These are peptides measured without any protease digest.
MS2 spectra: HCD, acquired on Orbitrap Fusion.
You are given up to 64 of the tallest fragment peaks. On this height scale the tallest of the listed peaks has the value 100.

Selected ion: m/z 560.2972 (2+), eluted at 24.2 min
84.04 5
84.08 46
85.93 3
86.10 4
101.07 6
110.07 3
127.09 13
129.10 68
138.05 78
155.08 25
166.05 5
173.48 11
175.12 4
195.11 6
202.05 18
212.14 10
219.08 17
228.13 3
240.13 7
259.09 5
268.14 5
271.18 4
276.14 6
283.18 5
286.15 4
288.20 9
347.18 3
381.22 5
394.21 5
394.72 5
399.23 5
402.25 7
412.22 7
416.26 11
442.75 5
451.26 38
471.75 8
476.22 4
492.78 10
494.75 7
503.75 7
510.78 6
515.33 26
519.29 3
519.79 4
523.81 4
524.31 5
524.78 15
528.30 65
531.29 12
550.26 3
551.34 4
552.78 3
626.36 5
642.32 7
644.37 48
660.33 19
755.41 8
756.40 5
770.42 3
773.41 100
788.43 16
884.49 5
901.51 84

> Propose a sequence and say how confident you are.
AM[+15.9949]KEEVQRL
Reliability: 0.99

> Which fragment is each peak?
84.04	imm E-H2O
84.08	imm K-NH3
86.10	imm L/I
101.07	imm Q
155.08	b2-CH4SO
219.08	b2
228.13	internal VQ
259.09	internal EE
271.18	y2-NH3
276.14	internal M[+15.9949]K
283.18	b3-CH4SO
288.20	y2
347.18	b3
399.23	y3-NH3
412.22	b4-CH4SO
416.26	y3
442.75	y7-NH3^2
451.26	y7^2
476.22	b4
492.78	y8-CH4SO^2
494.75	b8^2
515.33	y4
524.78	y8^2
528.30	prec-CH4SO^2
626.36	y5-H2O
644.37	y5
755.41	y6-H2O
773.41	y6
884.49	y7-NH3
901.51	y7

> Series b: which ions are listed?
b2, b3, b4 and b8.

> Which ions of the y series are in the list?
y2, y3, y4, y5, y6, y7 and y8.

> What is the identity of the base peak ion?
The ion y6 gives the peak at m/z 773.41; it corresponds to the last 6 residues (EEVQRL), charge 1+.

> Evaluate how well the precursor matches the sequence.
The m/z calculates to 560.2950, so the error is +4.0 ppm.